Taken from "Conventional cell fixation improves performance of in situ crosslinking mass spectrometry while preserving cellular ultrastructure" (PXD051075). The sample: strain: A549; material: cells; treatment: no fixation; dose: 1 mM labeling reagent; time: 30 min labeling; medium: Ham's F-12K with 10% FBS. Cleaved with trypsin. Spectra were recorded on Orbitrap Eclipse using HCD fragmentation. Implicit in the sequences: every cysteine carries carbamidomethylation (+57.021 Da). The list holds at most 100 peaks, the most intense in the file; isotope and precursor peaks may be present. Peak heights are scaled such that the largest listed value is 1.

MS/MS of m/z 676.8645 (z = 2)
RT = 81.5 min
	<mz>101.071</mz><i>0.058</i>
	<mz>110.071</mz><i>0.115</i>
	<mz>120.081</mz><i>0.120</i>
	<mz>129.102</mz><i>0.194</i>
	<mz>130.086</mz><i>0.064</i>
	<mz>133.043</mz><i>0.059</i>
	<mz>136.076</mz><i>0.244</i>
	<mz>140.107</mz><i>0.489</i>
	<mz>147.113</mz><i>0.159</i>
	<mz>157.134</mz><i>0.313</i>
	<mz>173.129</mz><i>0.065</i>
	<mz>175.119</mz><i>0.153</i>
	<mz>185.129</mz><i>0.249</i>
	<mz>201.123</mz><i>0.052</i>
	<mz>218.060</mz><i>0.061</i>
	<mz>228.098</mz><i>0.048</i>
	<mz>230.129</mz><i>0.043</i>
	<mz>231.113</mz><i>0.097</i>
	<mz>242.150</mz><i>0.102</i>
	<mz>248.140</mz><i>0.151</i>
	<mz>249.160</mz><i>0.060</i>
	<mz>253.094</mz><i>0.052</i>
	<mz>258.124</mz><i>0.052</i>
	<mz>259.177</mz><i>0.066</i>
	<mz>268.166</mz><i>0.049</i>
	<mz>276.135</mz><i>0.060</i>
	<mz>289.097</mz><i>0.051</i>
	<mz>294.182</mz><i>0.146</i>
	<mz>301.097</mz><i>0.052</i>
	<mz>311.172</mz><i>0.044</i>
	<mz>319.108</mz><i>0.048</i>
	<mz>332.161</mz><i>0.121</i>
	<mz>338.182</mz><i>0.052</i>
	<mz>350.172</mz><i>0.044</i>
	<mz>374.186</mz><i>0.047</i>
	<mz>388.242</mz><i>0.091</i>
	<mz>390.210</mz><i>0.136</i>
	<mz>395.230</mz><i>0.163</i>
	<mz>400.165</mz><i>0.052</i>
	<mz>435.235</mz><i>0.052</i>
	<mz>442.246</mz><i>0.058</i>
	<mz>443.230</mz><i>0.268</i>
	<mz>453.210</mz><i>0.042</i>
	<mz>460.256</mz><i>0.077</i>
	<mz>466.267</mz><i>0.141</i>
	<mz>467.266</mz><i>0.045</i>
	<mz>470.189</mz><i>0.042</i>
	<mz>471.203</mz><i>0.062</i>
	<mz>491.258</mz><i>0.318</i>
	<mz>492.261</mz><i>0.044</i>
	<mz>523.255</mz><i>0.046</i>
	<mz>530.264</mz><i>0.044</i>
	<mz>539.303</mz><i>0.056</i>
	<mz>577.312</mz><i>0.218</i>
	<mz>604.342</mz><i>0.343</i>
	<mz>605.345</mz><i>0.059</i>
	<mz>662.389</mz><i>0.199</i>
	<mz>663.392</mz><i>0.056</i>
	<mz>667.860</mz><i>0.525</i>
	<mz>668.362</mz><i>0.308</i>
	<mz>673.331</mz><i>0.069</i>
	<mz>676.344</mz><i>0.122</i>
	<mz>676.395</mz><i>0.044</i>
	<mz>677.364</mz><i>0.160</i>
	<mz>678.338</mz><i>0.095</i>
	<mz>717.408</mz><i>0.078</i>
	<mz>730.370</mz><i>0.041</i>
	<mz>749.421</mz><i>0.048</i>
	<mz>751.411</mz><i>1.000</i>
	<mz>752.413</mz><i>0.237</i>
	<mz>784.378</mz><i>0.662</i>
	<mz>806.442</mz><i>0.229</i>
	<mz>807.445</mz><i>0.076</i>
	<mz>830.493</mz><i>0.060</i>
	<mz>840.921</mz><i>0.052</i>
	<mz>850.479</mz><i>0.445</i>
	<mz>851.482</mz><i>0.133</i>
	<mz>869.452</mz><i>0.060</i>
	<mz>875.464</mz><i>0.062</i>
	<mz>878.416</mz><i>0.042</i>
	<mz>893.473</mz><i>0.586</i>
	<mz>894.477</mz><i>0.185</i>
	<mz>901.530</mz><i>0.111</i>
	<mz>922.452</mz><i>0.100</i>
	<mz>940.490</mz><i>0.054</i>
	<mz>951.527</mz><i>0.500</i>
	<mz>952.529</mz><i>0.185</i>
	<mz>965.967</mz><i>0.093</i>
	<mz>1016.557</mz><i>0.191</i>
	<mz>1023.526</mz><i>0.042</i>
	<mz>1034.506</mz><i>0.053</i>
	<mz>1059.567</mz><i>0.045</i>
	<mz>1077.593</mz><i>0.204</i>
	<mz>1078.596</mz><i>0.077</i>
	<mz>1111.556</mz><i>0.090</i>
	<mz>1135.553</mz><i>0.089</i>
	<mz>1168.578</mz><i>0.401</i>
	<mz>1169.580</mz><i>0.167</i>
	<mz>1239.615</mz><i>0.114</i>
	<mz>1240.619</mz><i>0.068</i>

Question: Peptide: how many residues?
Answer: Residues: 12.

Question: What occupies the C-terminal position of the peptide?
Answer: Lysine (K).

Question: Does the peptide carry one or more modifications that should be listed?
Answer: Yes. On the peptide: propionylation on K3.

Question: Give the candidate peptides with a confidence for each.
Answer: QFK[+56.0262]SGSPVATFK - probable

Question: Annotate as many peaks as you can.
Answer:
y1 147.113
y2 294.182
y3 395.230
y4 466.267
y6 662.389
y7 749.421
y8 806.442
y9 893.473
y10 1077.593
y10^2 539.303
b2 276.135
b3 460.256
y1-H2O 129.102
y1-NH3 130.086
y9-H2O 875.464
b2-H2O 258.124
b3-H2O 442.246
b3-NH3 443.230
b4-NH3 530.264
b6-H2O 673.331
b8-H2O 869.452
b8-H2O^2 435.235
b9-H2O 940.490
a1 101.071
a2 248.140
parent-H2O^2 667.860
int. PVA 268.166
imm. F 120.081
y4+i 467.266
y6+i 663.392
parent-H2O^2+i 668.362
y8+i 807.445
y9+i 894.477
y10+i 1078.596

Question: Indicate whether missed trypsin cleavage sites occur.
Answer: It has none.